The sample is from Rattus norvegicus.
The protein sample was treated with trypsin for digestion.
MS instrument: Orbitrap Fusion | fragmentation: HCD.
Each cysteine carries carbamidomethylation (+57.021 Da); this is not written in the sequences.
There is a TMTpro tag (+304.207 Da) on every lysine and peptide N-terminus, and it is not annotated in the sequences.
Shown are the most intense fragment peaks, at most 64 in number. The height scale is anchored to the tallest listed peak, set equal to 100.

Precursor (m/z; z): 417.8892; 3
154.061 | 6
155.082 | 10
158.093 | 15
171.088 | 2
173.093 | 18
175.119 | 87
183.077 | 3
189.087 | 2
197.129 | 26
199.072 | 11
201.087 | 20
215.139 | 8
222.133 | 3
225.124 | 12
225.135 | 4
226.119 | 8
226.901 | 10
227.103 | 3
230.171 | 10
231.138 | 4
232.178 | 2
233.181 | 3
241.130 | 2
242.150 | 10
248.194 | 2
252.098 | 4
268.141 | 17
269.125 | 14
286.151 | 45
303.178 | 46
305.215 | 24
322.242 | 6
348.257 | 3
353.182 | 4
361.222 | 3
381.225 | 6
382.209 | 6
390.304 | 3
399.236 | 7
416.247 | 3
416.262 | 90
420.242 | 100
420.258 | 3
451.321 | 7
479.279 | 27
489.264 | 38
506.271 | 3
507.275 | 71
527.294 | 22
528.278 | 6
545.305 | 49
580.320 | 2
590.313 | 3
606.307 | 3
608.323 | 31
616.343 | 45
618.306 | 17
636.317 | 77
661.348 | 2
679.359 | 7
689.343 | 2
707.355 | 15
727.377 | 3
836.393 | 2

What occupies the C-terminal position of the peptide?
Arginine, i.e. R.

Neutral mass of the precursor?
It is 1250.646 Da, since (m/z − 1.00728) × 3 gives that value.

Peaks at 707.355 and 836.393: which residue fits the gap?
The peaks are 129.038 apart, matching glutamate (E) with residue mass 129.043.

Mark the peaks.
y1	175.119
y2	303.178
y3	416.262
y4	545.305
y5	616.343
b1	420.242
b2	507.275
b3	636.317
b4	707.355
b5	836.393
y1-NH3	158.093
y2-NH3	286.151
y3-NH3	399.236
y4-H2O	527.294
y4-NH3	528.278
y6-H2O	727.377
b2-H2O	489.264
b3-H2O	618.306
b4-H2O	689.343
a2	479.279
a3	608.323
a4	679.359
int(EA-CO)	173.093
int(EA-H2O)	183.077
int(EA)	201.087
int(LQ)	242.150
cleaved tag	305.215

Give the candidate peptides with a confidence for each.
#1 DSEAELQR [firm, 99%]

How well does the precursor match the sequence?
Theoretical m/z = 417.8882, thus error = +2.4 ppm.

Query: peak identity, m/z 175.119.
The peak at m/z 175.119 belongs to y1, i.e. the last residue (R), charge 1+.

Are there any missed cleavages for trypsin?
No site was missed.